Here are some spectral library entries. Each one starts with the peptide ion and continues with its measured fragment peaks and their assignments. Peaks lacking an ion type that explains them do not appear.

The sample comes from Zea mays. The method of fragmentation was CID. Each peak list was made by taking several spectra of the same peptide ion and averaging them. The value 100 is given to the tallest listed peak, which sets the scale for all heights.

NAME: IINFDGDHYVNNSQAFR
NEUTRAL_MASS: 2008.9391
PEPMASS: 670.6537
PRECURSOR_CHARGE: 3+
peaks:
- 341.216 [6] b3
- 538.240 [4] b9++
- 608.308 [6] y5
- 632.953 [7] y16+++
- 664.640 [5] precursor-H2O+++
- 704.315 [9] y12++
- 722.351 [3] y6
- 753.323 [5] y13-NH3++
- 761.827 [7] y13++
- 762.325 [9] y13++ isotope
- 835.359 [17] y14++
- 883.870 [8] y15-NH3++
- 884.367 [9] y15-NH3++ isotope
- 892.379 [100] y15++
- 948.923 [20] y16++
$$$$
Confidence in the match: high

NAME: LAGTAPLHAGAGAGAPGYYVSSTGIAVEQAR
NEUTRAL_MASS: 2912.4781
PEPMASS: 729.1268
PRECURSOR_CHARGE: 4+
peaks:
- 327.125 [8] int YY
- 357.174 [13] y3-NH3
- 414.233 [12] b5
- 481.209 [12] int PGYY
- 503.252 [16] y4
- 509.258 [8] b12++
- 573.293 [23] b14++
- 599.810 [7] b15-H2O++
- 600.308 [18] y12-H2O++
- 602.323 [37] y5
- 608.817 [13] b15++
- 609.324 [17] y12++
- 667.306 [10] int PGYYVS
- 673.352 [100] y6
- 676.840 [8] b17-H2O++
- 685.861 [20] b17++
- 686.352 [23] b17++ isotope
- 758.379 [14] b18-H2O++
- 767.380 [7] b18++
- 767.876 [8] b18++ isotope
- 768.383 [14] b18++ 2nd isotope
- 786.436 [29] y7
- 843.459 [81] y8
- 848.922 [12] b19++
- 849.404 [11] y16++
- 944.508 [34] y9
- 1031.540 [47] y10
- 1118.562 [45] y11
- 1145.586 [10] b14
- 1216.625 [36] b15
$$$$
Confidence in the match: high

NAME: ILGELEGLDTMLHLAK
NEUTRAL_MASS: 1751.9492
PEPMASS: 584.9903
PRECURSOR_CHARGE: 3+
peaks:
- 284.192 [11] b3
- 468.286 [58] y4
- 581.371 [25] y5
- 605.306 [20] y11-H2O++
- 614.315 [30] y11++
- 670.851 [33] y12++
- 763.889 [47] y14++
- 813.456 [47] y7
- 820.433 [27] y15++
- 820.931 [31] y15++ isotope
- 928.481 [100] y8
- 1098.584 [75] y10
- 1227.619 [40] y11
$$$$
Confidence in the match: high